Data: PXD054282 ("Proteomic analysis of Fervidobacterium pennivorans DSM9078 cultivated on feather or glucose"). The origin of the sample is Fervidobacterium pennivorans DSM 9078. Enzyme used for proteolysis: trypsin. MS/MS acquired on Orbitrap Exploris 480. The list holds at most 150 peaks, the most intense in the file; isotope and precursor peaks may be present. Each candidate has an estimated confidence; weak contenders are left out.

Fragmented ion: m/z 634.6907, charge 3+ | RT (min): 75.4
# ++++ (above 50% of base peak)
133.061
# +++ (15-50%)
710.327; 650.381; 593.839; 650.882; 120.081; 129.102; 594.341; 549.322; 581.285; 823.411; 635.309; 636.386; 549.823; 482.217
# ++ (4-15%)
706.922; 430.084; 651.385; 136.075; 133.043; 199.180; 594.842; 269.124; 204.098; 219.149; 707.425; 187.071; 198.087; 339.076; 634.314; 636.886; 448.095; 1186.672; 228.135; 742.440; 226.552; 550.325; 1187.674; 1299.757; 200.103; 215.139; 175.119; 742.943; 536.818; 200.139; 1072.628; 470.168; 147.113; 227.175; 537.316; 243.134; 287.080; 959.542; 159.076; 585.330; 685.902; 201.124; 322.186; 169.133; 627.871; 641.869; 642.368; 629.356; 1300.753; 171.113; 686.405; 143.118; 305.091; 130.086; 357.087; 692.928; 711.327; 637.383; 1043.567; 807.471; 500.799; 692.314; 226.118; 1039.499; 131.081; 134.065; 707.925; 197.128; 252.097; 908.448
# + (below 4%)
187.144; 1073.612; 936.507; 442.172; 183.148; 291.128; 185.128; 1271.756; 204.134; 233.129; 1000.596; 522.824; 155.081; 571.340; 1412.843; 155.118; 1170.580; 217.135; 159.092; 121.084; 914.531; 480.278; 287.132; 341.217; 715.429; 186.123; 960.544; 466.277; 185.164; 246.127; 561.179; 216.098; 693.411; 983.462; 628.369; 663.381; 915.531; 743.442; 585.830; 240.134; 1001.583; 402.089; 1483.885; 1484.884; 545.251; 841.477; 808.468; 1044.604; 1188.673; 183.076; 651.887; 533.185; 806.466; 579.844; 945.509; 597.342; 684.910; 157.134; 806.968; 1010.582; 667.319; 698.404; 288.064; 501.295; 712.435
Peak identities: 133.061 (y1); 204.098 (y2); 291.128 (y3); 715.429 (b6); 959.542 (b8); 480.278 (b8++); 1072.628 (b9); 536.818 (b9++); 1186.672 (b10); 593.839 (b10++); 1299.757 (b11); 650.381 (b11++); 1412.843 (b12); 706.922 (b12++); 1483.885 (b13); 742.440 (b13++); 806.466 (b14++); 187.071 (y2-NH3); 698.404 (b6-NH3); 585.330 (b10-NH3++); 641.869 (b11-NH3++); 841.477 (b15-NH3++); 1271.756 (a11); 269.124 (internal AQS-H2O); 287.132 (internal AQS); 341.217 (internal LNI); 120.081 (imm(F)); 136.075 (imm(Y)); 121.084 (imm(F) isotope); 134.065 (y1 isotope); 537.316 (b9++ isotope); 585.830 (b10-NH3++ isotope); 594.341 (b10++ isotope); 594.842 (b10++ 2nd isotope); 642.368 (b11-NH3++ isotope); 650.882 (b11++ isotope); 651.385 (b11++ 2nd isotope); 651.887 (b11++ 3rd isotope); 707.425 (b12++ isotope); 707.925 (b12++ 2nd isotope); 742.943 (b13++ isotope); 743.442 (b13++ 2nd isotope); 806.968 (b14++ isotope); 807.471 (b14++ 2nd isotope); 960.544 (b8 isotope); 1187.674 (b10 isotope); 1188.673 (b10 2nd isotope); 1300.753 (b11 isotope); 1484.884 (b13 isotope)
First choice: LKRPYGPFLNIIAQSAN - 0.99
Calculated monoisotopic mass: 1901.0523 Da | Precursor error: -1.1 ppm | Intensity explained: 45% | Protein match: ABC-type dipeptide transport system, periplasmic component (Ferpe_0761, H9UBI5) | Organism: Fervidobacterium pennivorans | Precursor neutral mass: 1901.050 Da | Order not fixed by the main ion series: L1-G6, P7-F8